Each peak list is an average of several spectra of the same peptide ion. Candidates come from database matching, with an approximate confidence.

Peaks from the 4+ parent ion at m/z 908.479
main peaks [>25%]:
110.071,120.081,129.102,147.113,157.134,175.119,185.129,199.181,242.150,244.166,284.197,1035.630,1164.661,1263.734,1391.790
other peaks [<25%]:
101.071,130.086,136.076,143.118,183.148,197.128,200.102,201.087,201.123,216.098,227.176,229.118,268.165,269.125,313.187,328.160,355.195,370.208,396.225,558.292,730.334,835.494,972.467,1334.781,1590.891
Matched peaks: 147.113 [y1 +K], 244.166 [y2 +P], 558.292 [y5 +GQE], 730.334 [y7 +GN(+0.98)], 972.467 [y9 +EL], 185.129 [b2 +IA], 313.187 [b4 +AG], 129.102 [y1-H2O], 130.086 [y1-NH3], 355.195 [y3-H2O], 396.225 [b5-H2O], 157.134 [a2], 200.102 [int AAG], 284.197 [int IAV], 101.071 [imm Q], 136.076 [imm Y]
Call: IAAGTQTM(+15.99)TVYKPITLLANTAAEIAVELGN(+0.98)GQEPK, tentative

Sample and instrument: Sample from Escherichia coli. Ions fragmented via HCD.